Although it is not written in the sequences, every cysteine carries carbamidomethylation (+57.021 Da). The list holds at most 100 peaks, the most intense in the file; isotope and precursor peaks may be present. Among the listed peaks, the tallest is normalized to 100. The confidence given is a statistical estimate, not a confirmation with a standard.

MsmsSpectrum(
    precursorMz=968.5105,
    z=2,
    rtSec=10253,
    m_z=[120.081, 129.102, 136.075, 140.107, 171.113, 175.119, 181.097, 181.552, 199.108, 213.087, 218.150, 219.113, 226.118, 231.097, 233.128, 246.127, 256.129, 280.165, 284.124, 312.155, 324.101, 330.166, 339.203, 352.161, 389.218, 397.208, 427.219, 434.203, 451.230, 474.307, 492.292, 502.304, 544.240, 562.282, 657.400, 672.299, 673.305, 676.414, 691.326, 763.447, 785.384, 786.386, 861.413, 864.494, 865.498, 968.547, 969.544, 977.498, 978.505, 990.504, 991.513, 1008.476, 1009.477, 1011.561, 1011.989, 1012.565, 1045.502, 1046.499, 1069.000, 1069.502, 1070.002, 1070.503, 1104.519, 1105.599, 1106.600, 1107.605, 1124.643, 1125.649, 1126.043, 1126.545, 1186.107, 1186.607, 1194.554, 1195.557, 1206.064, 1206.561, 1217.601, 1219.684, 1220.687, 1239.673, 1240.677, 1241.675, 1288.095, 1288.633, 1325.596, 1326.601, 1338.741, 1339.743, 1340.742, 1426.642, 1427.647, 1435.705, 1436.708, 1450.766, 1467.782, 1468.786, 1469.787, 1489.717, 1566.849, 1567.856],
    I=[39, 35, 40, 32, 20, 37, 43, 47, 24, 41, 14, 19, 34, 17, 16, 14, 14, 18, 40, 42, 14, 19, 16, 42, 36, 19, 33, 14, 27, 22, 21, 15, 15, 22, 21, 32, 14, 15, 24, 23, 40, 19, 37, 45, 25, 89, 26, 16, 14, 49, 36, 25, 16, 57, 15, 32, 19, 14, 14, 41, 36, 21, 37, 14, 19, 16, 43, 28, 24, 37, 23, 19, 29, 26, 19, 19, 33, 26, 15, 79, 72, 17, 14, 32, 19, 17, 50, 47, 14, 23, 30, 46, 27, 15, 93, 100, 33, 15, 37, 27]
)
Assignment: GNPTVEVDLFTSK(+56.03)GLFR, probability 90%
Mods: propionylation on K13
Formula: C88H138N22O27
Cleavages seen: 11 of 16
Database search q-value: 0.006
Protein match: Alpha-enolase (ENO1, P06733)
Observed mass: 1935.006 Da
Identified fragments: imm(F) 120.081 | y1+ 175.119 | internal TVE-H2O 312.155 | internal TVE 330.166 | b4-H2O+ 352.161 | internal PTVE 427.219 | b5-H2O+ 451.230 | y4+ 492.292 | internal K(+56.03)GLF 502.304 | y5+ 676.414 | y6+ 763.447 | y7+ 864.494 | y7+ isotope 865.498 | y8+ 1011.561 | y8+ isotope 1012.565 | y9+ 1124.643 | y9+ isotope 1125.649 | y10+ 1239.673 | y10+ isotope 1240.677 | y10+ 2nd isotope 1241.675 | y11+ 1338.741 | y11+ isotope 1339.743 | y11+ 2nd isotope 1340.742 | y12-NH3+ 1450.766 | y12+ 1467.782 | y12+ isotope 1468.786 | y12+ 2nd isotope 1469.787 | y13+ 1566.849 | y13+ isotope 1567.856

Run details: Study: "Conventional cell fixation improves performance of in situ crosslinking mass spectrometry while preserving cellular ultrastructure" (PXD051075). The study covers Escherichia coli and Homo sapiens. Experimental condition: strain: A549; material: cells; treatment: 4% formaldehyde fixation; dose: 1 mM labeling reagent; time: 30 min labeling; medium: Ham's F-12K with 10% FBS. Protease: trypsin. Fragmentation by HCD; spectra measured on Orbitrap Eclipse.